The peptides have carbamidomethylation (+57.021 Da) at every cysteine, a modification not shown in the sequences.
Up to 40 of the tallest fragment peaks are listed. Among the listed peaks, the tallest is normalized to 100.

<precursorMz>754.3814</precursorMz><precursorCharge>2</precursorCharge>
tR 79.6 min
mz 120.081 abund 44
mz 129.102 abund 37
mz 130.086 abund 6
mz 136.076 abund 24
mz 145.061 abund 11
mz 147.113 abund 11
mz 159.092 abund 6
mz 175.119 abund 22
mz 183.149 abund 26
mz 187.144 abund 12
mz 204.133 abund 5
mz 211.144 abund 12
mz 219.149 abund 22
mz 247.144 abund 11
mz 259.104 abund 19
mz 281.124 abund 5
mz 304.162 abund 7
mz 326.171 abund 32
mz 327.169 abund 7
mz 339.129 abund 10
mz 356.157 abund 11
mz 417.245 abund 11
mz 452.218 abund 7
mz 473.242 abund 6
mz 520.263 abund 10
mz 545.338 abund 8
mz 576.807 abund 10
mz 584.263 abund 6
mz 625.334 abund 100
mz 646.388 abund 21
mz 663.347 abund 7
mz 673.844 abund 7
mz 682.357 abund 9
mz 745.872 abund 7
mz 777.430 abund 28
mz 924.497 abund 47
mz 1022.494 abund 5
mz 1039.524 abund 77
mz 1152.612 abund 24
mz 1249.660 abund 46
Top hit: SGNPLDFMTKLER
Estimated confidence: 99%
Elemental formula: C65H106N18O21S; Monoisotopic mass: 1506.7501 Da; Precursor error: -1.2 ppm; Share of listed intensity explained: 80%; Bonds covered: 11 of 12; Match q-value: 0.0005; Taxon: Dicentrarchus labrax; Observed mass: 1506.748 Da; Specificity: one end was not made by the enzyme
Explained peaks:
175.119: y1
304.162: y2
417.245: y3
545.338: y4
646.388: y5
777.430: y6
924.497: y7
1039.524: y8
520.263: y8(2+)
1152.612: y9
576.807: y9(2+)
1249.660: y10
625.334: y10(2+)
682.357: y11(2+)
145.061: b2
259.104: b3
356.157: b4
584.263: b6
1022.494: y8-17
673.844: y11-17(2+)
339.129: b4-17
452.218: b5-17
745.872: prec-17(2+)
183.149: PL-28 internal
211.144: PL internal
326.171: PLD internal
473.242: PLDF internal
120.081: imm. F

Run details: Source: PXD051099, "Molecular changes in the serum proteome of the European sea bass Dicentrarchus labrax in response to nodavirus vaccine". The sample under study is from Dicentrarchus labrax. Sample conditions: material: blood serum. Proteins were subjected to digestion with trypsin. Mass spectrometer: Orbitrap Exploris 480.